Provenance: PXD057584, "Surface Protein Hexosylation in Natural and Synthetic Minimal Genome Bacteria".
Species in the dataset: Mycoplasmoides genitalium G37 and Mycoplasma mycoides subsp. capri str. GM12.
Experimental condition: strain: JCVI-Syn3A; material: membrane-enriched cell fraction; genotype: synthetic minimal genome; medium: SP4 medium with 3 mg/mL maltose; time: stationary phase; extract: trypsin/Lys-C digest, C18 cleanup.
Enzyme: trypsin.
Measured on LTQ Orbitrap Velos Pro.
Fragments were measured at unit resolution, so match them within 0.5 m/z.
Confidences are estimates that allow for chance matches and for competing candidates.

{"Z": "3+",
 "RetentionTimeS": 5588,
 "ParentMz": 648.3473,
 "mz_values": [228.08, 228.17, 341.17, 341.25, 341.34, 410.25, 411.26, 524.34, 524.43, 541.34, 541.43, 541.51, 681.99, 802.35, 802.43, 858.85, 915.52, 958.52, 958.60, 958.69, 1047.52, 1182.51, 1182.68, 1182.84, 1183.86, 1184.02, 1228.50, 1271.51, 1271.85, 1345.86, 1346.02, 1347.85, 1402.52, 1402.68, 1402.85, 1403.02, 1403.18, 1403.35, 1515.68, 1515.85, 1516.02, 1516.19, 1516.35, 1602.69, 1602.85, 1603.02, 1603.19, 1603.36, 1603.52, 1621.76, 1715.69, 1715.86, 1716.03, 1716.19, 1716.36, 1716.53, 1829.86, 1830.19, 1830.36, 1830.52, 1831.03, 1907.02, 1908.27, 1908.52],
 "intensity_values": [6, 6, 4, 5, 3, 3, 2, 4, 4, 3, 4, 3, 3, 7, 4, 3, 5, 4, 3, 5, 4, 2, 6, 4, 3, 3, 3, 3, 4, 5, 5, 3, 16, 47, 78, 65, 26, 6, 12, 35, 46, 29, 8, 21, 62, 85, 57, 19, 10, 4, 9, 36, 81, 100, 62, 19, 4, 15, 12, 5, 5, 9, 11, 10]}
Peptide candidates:
- LNLSLGYSHPVEFEIPK [99%]
Mods: none
Precursor error: +0.0 ppm
Bonds covered: 8 of 16
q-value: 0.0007
Measured neutral mass: 1942.020 Da
Residues whose order the peaks leave open: S8-H9, P10-K17
Annotation: y15 at 1716.19; y14 at 1603.02; y12 at 1402.85; y13 at 1516.02; y16 at 1830.19; y14++ at 802.35; y10 at 1182.68; b2 at 228.17; y16++ at 915.52; y11 at 1345.86; y8 at 958.69; b3 at 341.25; b5-NH3 at 524.43; b5 at 541.43; y15++ at 858.85